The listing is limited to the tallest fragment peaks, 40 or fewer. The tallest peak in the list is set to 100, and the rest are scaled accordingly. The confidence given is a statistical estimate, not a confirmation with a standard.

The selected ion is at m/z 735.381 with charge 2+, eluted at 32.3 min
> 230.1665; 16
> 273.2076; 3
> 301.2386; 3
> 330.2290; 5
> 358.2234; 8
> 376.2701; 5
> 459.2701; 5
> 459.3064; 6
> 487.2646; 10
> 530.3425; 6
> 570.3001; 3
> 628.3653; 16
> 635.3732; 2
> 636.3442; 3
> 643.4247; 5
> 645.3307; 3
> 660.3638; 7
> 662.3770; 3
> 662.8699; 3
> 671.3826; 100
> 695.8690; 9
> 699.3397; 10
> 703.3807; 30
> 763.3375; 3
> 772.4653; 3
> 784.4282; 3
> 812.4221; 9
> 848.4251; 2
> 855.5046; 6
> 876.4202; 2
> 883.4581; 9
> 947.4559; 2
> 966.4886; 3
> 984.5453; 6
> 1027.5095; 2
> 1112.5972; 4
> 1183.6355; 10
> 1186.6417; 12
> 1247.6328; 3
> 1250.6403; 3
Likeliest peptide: [TMT6plex]-QEM[Oxidation]ELAM[Oxidation]K[TMT6plex]
Probability correct: 90%
Mods: a TMT 6/10/11-plex tag on the N-terminus, oxidation on M3, oxidation on M7 and a TMT 6/10/11-plex tag on K8
Formula: C56[13C]8H110N12[15N]2O20S2
Theoretical neutral mass: 1468.7671 Da
Explained intensity: 41%
Bonds covered: 6 of 7
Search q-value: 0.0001
Protein: Protein RUFY3 (Rufy3, Q9D394)
Assignments:
* 376.2701 = y1 +K[TMT6plex]
* 358.2234 = b1 +[TMT6plex]-Q
* 487.2646 = b2 +E
* 763.3375 = b4 +M[Oxidation]E
* 876.4202 = b5 +L
* 947.4559 = b6 +A
* 459.3064 = y2-64
* 530.3425 = y3-64
* 643.4247 = y4-64
* 772.4653 = y5-64
* 570.3001 = b3-64
* 699.3397 = b4-64
* 812.4221 = b5-64
* 883.4581 = b6-64
* 330.2290 = a1
* 459.2701 = a2
* 848.4251 = a5
* 703.3807 = parent-64(2+)
* 230.1665 = tag ion

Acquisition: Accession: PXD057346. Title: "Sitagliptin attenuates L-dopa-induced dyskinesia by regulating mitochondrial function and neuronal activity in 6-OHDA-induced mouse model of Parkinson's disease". Species: Mus musculus. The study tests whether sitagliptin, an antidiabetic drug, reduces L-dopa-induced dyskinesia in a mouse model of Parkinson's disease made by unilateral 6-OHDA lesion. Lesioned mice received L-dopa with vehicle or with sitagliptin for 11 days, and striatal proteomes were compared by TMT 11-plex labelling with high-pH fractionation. The digest was prepared with trypsin. Spectra were acquired by HCD fragmentation; the instrument was Orbitrap Exploris 240.